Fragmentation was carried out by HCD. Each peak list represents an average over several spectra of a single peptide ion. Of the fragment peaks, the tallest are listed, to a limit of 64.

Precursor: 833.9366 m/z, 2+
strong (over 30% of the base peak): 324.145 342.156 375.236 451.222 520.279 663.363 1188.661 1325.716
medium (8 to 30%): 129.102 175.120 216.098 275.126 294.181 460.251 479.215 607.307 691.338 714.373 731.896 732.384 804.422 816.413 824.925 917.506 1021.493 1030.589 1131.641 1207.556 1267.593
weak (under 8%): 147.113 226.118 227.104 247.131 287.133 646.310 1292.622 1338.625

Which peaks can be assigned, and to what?
y1 (175.120); y3 (375.236); y6 (691.338); y7 (804.422); y8 (917.506); y9 (1030.589); y10 (1131.641); y11 (1188.661); y12 (1325.716); y12^2 (663.363); y13^2 (731.896); b3 (342.156); b4 (479.215); b3-H2O (324.145); a4 (451.222); p-H2O^2 (824.925); int. HH-CO (247.131); int. HH (275.126)

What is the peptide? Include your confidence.
GFHHGTLLLNSDLSR
Confidence: almost certain, 99%

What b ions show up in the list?
b3 and b4.

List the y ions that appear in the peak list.
y1, y3, y6, y7, y8, y9, y10, y11, y12 and y13.

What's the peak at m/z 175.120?
The signal at m/z 175.120 is annotated y1: the last residue (R), charge 1+.